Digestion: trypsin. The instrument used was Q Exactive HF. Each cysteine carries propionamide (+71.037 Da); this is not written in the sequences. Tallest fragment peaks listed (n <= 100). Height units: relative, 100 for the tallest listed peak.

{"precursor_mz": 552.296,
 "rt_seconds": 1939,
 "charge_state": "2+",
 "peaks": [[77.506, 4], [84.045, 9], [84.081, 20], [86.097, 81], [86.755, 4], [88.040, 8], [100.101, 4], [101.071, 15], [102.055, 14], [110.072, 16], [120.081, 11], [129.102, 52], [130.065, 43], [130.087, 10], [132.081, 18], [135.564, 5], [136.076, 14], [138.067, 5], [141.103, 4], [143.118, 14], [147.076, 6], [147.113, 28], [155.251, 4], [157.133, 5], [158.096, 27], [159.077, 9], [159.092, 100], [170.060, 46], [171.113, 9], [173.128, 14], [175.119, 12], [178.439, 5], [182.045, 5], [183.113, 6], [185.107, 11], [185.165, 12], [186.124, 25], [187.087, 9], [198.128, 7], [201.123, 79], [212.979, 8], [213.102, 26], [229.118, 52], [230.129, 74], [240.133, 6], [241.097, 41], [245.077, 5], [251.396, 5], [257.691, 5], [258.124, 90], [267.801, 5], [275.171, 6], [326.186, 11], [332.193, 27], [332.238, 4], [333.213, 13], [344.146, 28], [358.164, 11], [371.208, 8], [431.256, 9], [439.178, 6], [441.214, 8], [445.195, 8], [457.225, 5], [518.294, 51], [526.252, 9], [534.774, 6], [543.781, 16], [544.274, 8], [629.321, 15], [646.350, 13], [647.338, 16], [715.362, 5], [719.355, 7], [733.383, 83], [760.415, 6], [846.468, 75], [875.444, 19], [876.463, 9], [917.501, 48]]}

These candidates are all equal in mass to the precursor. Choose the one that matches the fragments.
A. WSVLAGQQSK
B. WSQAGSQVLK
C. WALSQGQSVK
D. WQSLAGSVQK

Pick C, WALSQGQSVK. Per candidate, the matched b and y ions number 2 for A, 2 for B, 9 for C and 4 for D.

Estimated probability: 99%
What each peak is: 84.045 is Imm-Q-17, 84.081 is Imm-K-17, 86.097 is Imm-L/I, 101.071 is Imm-Q, 129.102 is y1-18, 130.087 is y1-17, 147.113 is y1, 159.092 is Imm-W, 173.128 is int LS-28, 183.113 is int LS-18, 201.123 is int LS, 230.129 is a2, 258.124 is b2, 333.213 is y3, 371.208 is b3, 518.294 is y5, 543.781 is precursor-17^2+, 629.321 is y6-17, 646.350 is y6, 733.383 is y7, 846.468 is y8, 917.501 is y9